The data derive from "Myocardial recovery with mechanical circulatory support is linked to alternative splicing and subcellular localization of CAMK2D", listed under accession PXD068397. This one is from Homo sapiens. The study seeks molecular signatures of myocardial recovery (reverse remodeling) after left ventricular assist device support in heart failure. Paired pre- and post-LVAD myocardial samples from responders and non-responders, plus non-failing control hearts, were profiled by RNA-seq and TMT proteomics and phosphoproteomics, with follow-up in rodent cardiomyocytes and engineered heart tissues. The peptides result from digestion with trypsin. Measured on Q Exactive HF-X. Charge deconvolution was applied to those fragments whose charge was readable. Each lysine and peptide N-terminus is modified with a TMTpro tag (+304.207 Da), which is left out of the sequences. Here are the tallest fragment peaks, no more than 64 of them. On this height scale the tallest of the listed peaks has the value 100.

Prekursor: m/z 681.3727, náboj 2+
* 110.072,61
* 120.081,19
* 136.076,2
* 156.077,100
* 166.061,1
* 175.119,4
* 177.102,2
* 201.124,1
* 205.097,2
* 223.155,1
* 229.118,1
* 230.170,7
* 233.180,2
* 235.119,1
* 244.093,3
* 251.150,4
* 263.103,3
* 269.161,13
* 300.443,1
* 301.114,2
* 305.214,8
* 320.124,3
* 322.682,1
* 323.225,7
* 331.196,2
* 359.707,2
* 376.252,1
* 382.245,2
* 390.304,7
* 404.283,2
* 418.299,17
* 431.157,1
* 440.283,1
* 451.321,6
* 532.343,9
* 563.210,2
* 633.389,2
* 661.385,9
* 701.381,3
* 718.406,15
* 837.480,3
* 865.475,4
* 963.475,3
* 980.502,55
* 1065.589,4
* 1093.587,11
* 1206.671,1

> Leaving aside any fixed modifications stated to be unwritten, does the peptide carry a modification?
None to report.

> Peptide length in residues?
A total of 9 residues.

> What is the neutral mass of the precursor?
Result 1360.731 Da; calc: (m/z − 1.00728) × 2.

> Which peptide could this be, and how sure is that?
INEGFDLLH
Reliability: secure
Not ruled out: none close

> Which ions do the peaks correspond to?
[(110.072, "immonium H"), (120.081, "immonium F"), (156.077, "y1"), (177.102, "int(GF-CO)"), (201.124, "int(DL-CO)"), (205.097, "int(GF)"), (229.118, "int(DL)"), (244.093, "int(NE)"), (251.150, "y2-H2O"), (263.103, "int(FD)"), (269.161, "y2"), (301.114, "int(NEG)"), (305.214, "intact tag"), (320.124, "int(GFD)"), (382.245, "y3"), (390.304, "a1"), (418.299, "b1"), (532.343, "b2"), (633.389, "a3"), (661.385, "b3"), (701.381, "b4-NH3"), (718.406, "b4"), (837.480, "a5"), (865.475, "b5"), (963.475, "b6-NH3"), (980.502, "b6"), (1065.589, "a7"), (1093.587, "b7"), (1206.671, "b8")]

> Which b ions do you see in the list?
b1, b2, b3, b4, b5, b6, b7 and b8.

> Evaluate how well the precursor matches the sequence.
The calculated m/z equals 681.3729; accordingly, the error equals -0.2 ppm.

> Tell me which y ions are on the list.
y1, y2 and y3.